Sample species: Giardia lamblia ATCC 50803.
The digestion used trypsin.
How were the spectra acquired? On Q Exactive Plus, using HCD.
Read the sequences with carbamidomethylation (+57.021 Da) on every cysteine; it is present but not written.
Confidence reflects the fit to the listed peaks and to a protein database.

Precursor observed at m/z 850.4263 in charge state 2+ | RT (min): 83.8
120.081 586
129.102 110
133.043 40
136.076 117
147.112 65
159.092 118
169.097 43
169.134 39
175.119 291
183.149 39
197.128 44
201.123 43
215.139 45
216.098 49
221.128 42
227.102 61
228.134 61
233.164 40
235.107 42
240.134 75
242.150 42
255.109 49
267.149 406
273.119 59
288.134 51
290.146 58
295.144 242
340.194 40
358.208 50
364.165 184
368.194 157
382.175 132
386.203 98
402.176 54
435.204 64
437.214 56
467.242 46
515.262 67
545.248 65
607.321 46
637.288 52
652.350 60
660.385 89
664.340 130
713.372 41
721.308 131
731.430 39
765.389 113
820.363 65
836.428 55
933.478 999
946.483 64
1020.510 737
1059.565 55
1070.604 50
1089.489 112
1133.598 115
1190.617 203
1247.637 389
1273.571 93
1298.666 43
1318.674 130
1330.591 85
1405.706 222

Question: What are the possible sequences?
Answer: FFSAGGLSPATGGFIDR
Probability correct: 99%

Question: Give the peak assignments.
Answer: imm(F) at 120.08, internal-PA at 169.10, y1 at 175.12, internal-LS at 201.12, internal-SAG at 216.10, internal-GGL at 228.13, internal-FS at 235.11, a2 at 267.15, y2-NH3 at 273.12, y2 at 290.15, b2 at 295.14, b3-H2O at 364.17, b3 at 382.18, y3-NH3 at 386.20, b4-H2O at 435.20, y9++ at 467.24, y5 at 607.32, y6 at 664.34, y7 at 765.39, y8 at 836.43, y9 at 933.48, y10 at 1020.51, y11 at 1133.60, y12 at 1190.62, y13 at 1247.64, y14 at 1318.67, y15 at 1405.71

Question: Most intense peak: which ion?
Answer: The annotation at m/z 933.478 is y9, which stands for the last 9 residues (PATGGFIDR), charge 1+.

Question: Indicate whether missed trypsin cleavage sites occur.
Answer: None were missed.